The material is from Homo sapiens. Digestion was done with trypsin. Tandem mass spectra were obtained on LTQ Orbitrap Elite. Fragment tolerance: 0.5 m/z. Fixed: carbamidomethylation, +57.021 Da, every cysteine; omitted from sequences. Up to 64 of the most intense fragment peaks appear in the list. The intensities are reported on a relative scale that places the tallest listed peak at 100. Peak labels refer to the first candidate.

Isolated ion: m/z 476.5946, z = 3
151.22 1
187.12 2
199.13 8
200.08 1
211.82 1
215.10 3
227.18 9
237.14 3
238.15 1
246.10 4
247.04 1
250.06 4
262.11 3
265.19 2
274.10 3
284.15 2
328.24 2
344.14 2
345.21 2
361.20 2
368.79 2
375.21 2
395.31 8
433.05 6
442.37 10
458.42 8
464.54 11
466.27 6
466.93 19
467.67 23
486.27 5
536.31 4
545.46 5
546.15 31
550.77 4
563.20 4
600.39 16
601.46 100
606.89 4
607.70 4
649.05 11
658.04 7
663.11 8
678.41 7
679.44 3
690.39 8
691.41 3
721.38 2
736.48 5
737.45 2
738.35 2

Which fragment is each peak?
a2 = 199.13, b2 = 227.18, b3 = 328.24, y11++ = 486.27, y6 = 536.31, y12++ = 550.77, y13++ = 601.46, y14-H2O++ = 649.05, y14++ = 658.04, y9 = 721.38

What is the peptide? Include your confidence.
{"LLTEIHGGAGGPSGR[Label:13C(6)]": 0.99}

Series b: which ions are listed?
b2 and b3.

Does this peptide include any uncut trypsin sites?
None.

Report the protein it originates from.
Ubiquitin-conjugating enzyme E2 S (UBE2S, Q16763), residues 150 to 164.